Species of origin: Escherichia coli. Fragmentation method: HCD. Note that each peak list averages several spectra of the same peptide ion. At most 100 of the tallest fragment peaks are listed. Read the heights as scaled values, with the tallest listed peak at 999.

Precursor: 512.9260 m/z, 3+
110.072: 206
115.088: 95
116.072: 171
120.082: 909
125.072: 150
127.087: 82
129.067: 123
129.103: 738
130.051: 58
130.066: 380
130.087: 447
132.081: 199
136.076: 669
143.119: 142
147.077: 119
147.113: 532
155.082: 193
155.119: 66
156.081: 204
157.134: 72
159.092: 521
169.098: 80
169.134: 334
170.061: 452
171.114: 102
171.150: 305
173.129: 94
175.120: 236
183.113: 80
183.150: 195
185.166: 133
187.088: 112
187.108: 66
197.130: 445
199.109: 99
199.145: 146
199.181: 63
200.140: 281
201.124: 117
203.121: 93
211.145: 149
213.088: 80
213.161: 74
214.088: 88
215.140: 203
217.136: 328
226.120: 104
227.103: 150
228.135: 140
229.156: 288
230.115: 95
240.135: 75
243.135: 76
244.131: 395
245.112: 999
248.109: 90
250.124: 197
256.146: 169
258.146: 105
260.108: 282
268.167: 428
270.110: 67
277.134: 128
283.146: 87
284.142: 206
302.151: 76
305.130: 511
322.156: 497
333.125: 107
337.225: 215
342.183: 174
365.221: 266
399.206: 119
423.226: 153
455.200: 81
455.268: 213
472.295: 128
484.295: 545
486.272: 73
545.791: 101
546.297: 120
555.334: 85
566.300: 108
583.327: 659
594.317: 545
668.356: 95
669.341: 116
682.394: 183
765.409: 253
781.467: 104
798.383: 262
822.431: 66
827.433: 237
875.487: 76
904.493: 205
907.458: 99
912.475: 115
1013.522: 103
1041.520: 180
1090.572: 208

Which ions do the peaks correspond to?
147.113 -> y1, 423.226 -> y3, 904.493 -> y7, 1090.572 -> y8, 545.791 -> y8²⁺, 594.317 -> y9²⁺, 129.103 -> y1-H2O, 130.087 -> y1-NH3, 258.146 -> y2-H2O, 322.156 -> a2, 765.409 -> PWLRPD internal, 120.082 -> immonium F, 136.076 -> immonium Y, 159.092 -> immonium W, 546.297 -> y8²⁺ iso1

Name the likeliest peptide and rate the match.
{"WYPWLRPDFEK": "99%"}

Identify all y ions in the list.
y1, y3, y7, y8 and y9.

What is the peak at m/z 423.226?
What appears at m/z 423.226 is y3, namely the last 3 residues (FEK), charge 1+.

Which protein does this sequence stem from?
DNA polymerase III subunit delta' (holB, P28631), residues 3 to 13.